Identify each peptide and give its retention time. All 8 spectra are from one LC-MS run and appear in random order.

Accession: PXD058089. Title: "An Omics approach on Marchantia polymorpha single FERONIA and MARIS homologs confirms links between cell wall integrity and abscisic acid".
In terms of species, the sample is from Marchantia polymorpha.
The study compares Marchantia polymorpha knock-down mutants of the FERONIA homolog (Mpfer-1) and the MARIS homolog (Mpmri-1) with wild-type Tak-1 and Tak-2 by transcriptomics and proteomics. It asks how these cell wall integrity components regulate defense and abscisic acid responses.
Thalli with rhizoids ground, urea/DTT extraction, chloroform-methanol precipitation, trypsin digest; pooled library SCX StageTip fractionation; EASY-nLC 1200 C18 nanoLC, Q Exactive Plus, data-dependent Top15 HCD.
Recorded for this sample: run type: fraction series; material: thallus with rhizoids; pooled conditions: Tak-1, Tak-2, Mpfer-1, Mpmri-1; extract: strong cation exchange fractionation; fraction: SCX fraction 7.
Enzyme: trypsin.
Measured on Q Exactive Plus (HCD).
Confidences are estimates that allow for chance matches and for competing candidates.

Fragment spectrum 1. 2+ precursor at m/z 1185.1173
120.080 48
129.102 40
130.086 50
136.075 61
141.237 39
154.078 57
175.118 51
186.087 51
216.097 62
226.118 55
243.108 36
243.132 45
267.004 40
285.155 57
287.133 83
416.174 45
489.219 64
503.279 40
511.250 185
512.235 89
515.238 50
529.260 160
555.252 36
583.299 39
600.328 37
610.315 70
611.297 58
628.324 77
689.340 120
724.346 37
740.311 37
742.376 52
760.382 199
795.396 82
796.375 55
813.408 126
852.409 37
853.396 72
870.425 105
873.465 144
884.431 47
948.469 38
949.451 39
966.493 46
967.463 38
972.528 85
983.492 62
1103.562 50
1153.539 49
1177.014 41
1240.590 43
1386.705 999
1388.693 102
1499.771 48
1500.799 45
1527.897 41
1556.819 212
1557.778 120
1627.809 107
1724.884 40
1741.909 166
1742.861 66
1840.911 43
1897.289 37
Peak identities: 129.102 -> y1-H2O, 130.086 -> y1-NH3, 186.087 -> int NA, 216.097 -> int TN, 243.108 -> int NAG, 243.132 -> b2, 285.155 -> int NAV, 287.133 -> int TNA, 503.279 -> y4, 511.250 -> b5-H2O, 512.235 -> b5-NH3, 529.260 -> b5, 600.328 -> a6, 610.315 -> b6-H2O, 611.297 -> b6-NH3, 628.324 -> b6, 689.340 -> y6, 724.346 -> b7-H2O, 742.376 -> b7, 760.382 -> y7, 795.396 -> b8-H2O, 796.375 -> b8-NH3, 813.408 -> b8, 852.409 -> b9-H2O, 853.396 -> b9-NH3, 870.425 -> b9, 873.465 -> y8, 966.493 -> b10-NH3, 972.528 -> y9, 983.492 -> b10, 1103.562 -> y10, 1386.705 -> y12, 1499.771 -> y13, 1556.819 -> y14, 1724.884 -> y16-NH3, 1741.909 -> y16
Proposed sequence: EITNAVNAGIPWMVIAGENELK
How sure: 99%
Alternatives: none close
RT (min): 96.2

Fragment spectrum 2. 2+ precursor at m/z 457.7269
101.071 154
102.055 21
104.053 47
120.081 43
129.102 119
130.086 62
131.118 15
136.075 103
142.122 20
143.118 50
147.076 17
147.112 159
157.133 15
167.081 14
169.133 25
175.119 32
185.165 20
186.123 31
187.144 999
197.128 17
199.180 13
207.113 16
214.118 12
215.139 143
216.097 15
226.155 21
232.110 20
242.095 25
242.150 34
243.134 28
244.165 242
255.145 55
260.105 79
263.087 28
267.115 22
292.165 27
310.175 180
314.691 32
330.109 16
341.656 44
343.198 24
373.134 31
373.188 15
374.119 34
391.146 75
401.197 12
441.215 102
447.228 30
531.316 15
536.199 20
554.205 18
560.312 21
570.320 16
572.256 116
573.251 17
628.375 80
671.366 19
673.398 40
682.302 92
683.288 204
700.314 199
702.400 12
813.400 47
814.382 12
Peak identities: 101.071 -> Imm-Q, 104.053 -> Imm-M, 129.102 -> y1-H2O, 130.086 -> y1-NH3, 136.075 -> Imm-Y, 147.112 -> y1, 187.144 -> a2, 197.128 -> b2-H2O, 215.139 -> b2, 232.110 -> int QM-CO, 242.150 -> int LQ, 260.105 -> int QM, 263.087 -> int MM, 292.165 -> y2-H2O, 310.175 -> y2, 343.198 -> b3, 373.188 -> int LQM, 391.146 -> int QMM, 441.215 -> y3, 554.205 -> int QMMY, 572.256 -> y4, 683.288 -> y5-NH3, 700.314 -> y5, 813.400 -> y6
Proposed sequence: TLQMMYK
How sure: 99%
Alternatives: none close
RT (min): 47.0

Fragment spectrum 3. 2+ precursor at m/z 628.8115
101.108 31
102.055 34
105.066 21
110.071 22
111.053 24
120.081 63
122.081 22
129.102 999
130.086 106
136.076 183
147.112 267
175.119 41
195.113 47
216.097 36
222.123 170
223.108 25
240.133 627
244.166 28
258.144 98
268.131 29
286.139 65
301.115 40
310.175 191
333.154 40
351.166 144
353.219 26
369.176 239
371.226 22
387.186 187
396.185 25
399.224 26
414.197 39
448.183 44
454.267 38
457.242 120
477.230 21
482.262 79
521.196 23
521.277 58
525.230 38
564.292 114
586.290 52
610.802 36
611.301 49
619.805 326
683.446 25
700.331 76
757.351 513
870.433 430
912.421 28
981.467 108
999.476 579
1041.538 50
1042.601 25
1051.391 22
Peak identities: 101.108 -> Imm-K, 102.055 -> a1, 120.081 -> Imm-F, 129.102 -> y1-H2O, 130.086 -> y1-NH3, 136.076 -> Imm-Y, 147.112 -> y1, 240.133 -> b2-H2O, 258.144 -> b2, 301.115 -> int GNE, 310.175 -> y2, 353.219 -> int KEL-H2O, 369.176 -> b3-H2O, 371.226 -> int KEL, 387.186 -> b3, 414.197 -> int ELGN, 448.183 -> int GNEF, 457.242 -> y3, 482.262 -> b4-H2O, 564.292 -> y9^2, 586.290 -> y4, 619.805 -> parent-H2O^2, 700.331 -> y5, 757.351 -> y6, 870.433 -> y7, 981.467 -> y8-H2O, 999.476 -> y8
Proposed sequence: EKELGNEFYK
How sure: 99%
Alternatives: none close
RT (min): 40.2

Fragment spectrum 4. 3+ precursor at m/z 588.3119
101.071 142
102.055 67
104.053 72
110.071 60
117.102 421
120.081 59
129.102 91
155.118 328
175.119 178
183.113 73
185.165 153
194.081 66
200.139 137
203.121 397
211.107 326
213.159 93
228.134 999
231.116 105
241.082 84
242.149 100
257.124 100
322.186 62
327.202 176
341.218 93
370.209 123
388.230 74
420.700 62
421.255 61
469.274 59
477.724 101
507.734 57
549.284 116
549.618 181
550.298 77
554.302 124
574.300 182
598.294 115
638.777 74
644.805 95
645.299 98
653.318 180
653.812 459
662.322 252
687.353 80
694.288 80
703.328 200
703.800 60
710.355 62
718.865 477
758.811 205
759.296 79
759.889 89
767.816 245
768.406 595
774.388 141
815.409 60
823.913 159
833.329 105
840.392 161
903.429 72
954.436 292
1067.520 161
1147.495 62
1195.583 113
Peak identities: 101.071 -> Imm-Q, 102.055 -> Imm-E, 110.071 -> Imm-H, 175.119 -> y1, 185.165 -> int VI-CO, 200.139 -> a2, 211.107 -> b2-NH3, 213.159 -> int VI, 228.134 -> b2, 242.149 -> int IQ, 257.124 -> int QQ, 327.202 -> b3, 341.218 -> int QVI, 370.209 -> int IQQ, 388.230 -> y3, 420.700 -> y7^2, 469.274 -> int QVIQ, 477.724 -> y8^2, 574.300 -> y5, 598.294 -> y10^2, 653.318 -> y11-H2O^2, 653.812 -> y11-NH3^2, 662.322 -> y11^2, 703.328 -> y6, 710.355 -> y12-NH3^2, 718.865 -> y12^2, 759.889 -> y13-NH3^2, 768.406 -> y13^2, 823.913 -> y14-NH3^2, 840.392 -> y7, 954.436 -> y8, 1067.520 -> y9, 1195.583 -> y10
Proposed sequence: VQVIQQINHEGEVNR
How sure: 99%
Alternatives: none close
Probably mixed in: VMEEEDEESHEVFR (3+, m/z 588.92): 231.116 -> b2, 322.186 -> y2, 421.255 -> y3, 550.298 -> y4, 687.353 -> y5, 774.388 -> y6, 903.429 -> y7, 1147.495 -> y9
RT (min): 47.8

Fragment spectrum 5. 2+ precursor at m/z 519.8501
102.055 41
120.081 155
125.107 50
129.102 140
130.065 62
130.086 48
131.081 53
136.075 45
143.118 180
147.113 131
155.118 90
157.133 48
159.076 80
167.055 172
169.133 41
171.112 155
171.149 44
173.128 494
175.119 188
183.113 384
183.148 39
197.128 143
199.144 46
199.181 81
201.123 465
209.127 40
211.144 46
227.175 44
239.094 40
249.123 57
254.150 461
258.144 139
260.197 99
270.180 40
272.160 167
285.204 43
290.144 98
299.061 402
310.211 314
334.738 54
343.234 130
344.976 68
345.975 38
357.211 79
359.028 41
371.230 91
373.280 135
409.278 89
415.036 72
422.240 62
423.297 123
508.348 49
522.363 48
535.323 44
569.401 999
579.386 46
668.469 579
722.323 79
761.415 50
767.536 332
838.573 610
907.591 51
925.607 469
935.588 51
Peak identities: 129.102 -> y1-H2O, 130.086 -> y1-NH3, 131.081 -> int SA-CO, 143.118 -> int AV-CO, 147.113 -> y1, 159.076 -> int SA, 169.133 -> int VP-CO, 171.112 -> int AV, 171.149 -> int VV-CO, 173.128 -> a2, 183.113 -> b2-H2O, 197.128 -> int VP, 199.144 -> int VV, 199.181 -> int II-CO, 201.123 -> b2, 227.175 -> int II, 254.150 -> b3-H2O, 258.144 -> int SAV, 260.197 -> y2, 270.180 -> int AVV, 272.160 -> b3, 285.204 -> y5^2, 310.211 -> int PVI, 334.738 -> y6^2, 343.234 -> a4, 357.211 -> int SAVV, 371.230 -> b4, 373.280 -> y3, 409.278 -> int VPVI, 423.297 -> int PVII, 569.401 -> y5, 668.469 -> y6, 767.536 -> y7, 838.573 -> y8, 907.591 -> y9-H2O, 925.607 -> y9
Proposed sequence: LSAVVPVIIK
How sure: 99%
Alternatives: none close
RT (min): 79.0

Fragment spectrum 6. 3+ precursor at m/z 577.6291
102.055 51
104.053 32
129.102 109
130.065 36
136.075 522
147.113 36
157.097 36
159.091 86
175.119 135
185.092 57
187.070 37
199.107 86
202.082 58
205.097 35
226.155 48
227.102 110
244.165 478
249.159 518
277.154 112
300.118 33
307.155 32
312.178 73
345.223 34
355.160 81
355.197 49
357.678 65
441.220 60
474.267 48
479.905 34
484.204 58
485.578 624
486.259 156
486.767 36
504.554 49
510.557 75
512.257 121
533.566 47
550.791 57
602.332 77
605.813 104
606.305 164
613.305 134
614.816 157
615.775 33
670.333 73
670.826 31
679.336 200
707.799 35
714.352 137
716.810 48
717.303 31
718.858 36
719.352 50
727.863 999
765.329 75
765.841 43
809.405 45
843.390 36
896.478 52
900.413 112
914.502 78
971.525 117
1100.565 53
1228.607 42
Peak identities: 102.055 -> Imm-E, 136.075 -> Imm-Y, 157.097 -> int PS-CO, 175.119 -> y1, 185.092 -> int PS, 187.070 -> int EG, 199.107 -> int PE-CO, 227.102 -> int PE, 249.159 -> a2, 277.154 -> b2, 345.223 -> y3, 355.160 -> int PEQ, 474.267 -> y4, 484.204 -> int PEQE, 485.578 -> y13^3, 550.791 -> y10^2, 605.813 -> y11-H2O^2, 606.305 -> y11-NH3^2, 614.816 -> y11^2, 670.333 -> y12-H2O^2, 670.826 -> y12-NH3^2, 679.336 -> y12^2, 718.858 -> y13-H2O^2, 719.352 -> y13-NH3^2, 727.863 -> y13^2, 914.502 -> y8, 971.525 -> y9, 1100.565 -> y10
Proposed sequence: LYPEQEGPSKQEAVR
How sure: 99%
Alternatives: none close
Probably mixed in: GGSPSDSGWGETTAEHR (3+, m/z 577.58): 202.082 -> b3, 312.178 -> y2, 441.220 -> y3, 512.257 -> y4, 613.305 -> y5, 714.352 -> y6, 843.390 -> y7, 900.413 -> y8
RT (min): 34.6

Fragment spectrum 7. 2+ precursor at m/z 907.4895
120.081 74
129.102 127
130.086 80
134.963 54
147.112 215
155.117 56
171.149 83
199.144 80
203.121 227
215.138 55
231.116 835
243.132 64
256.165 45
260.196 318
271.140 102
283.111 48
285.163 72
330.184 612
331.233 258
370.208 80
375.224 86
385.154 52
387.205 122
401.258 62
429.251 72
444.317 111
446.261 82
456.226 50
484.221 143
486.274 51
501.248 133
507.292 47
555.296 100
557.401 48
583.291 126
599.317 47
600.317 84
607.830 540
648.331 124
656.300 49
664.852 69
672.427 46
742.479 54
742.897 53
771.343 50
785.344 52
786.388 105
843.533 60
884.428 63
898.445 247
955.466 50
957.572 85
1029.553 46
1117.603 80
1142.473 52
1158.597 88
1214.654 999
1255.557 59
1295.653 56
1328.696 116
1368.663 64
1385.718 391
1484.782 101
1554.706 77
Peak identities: 129.102 -> y1-H2O, 130.086 -> y1-NH3, 147.112 -> y1, 171.149 -> int VV-CO, 199.144 -> int VV, 203.121 -> a2, 231.116 -> b2, 256.165 -> int VVG, 260.196 -> y2, 271.140 -> int VGN, 330.184 -> b3, 331.233 -> y3, 370.208 -> int VVGN, 387.205 -> int MVVG, 401.258 -> a4, 429.251 -> b4, 444.317 -> y4, 486.274 -> b5, 557.401 -> y5, 583.291 -> b6-NH3, 599.317 -> y11-NH3^2, 600.317 -> b6, 607.830 -> y11^2, 664.852 -> y12^2, 742.479 -> y7, 742.897 -> y14^2, 843.533 -> y8, 957.572 -> y9, 1117.603 -> y10, 1214.654 -> y11, 1328.696 -> y12, 1385.718 -> y13, 1484.782 -> y14
Proposed sequence: VMVVGNPC(+57.02)NTNALIALK
How sure: 99%
Alternatives: none close
RT (min): 81.7

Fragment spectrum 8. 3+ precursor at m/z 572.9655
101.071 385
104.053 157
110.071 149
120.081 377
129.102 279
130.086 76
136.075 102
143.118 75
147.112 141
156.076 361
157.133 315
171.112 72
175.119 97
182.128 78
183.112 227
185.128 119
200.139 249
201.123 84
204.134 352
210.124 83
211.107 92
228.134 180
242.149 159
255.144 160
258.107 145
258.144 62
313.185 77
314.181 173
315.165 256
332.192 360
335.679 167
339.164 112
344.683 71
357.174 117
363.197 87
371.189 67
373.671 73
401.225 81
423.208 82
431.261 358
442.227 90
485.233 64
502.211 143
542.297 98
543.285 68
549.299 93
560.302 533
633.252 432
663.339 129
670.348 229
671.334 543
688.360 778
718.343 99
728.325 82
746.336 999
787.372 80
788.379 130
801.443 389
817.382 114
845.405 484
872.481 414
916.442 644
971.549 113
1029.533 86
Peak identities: 101.071 -> Imm-Q, 104.053 -> Imm-M, 129.102 -> y1-H2O, 130.086 -> y1-NH3, 143.118 -> int VA-CO, 147.112 -> y1, 157.133 -> int AI-CO, 171.112 -> int VA, 185.128 -> int AI, 200.139 -> int VQ-CO, 204.134 -> y2, 228.134 -> int VQ, 242.149 -> int IQ, 258.107 -> int QE, 258.144 -> b2, 313.185 -> int AIQ, 314.181 -> y3-H2O, 315.165 -> y3-NH3, 332.192 -> y3, 335.679 -> y6-H2O^2, 339.164 -> int QEV-H2O, 344.683 -> y6^2, 357.174 -> int QEV, 371.189 -> int IQE, 373.671 -> b6^2, 401.225 -> y7^2, 423.208 -> b7^2, 431.261 -> y4, 442.227 -> int AIQE, 485.233 -> int QEVQ, 502.211 -> b4, 542.297 -> y5-H2O, 560.302 -> y5, 633.252 -> b5, 670.348 -> y6-H2O, 671.334 -> y6-NH3, 688.360 -> y6, 718.343 -> a6, 728.325 -> b6-H2O, 746.336 -> b6, 801.443 -> y7, 845.405 -> b7, 872.481 -> y8, 916.442 -> b8, 971.549 -> y9, 1029.533 -> b9
Proposed sequence: KEEDMLVAIQEVQGK
How sure: 99%
Alternatives: none close
RT (min): 76.2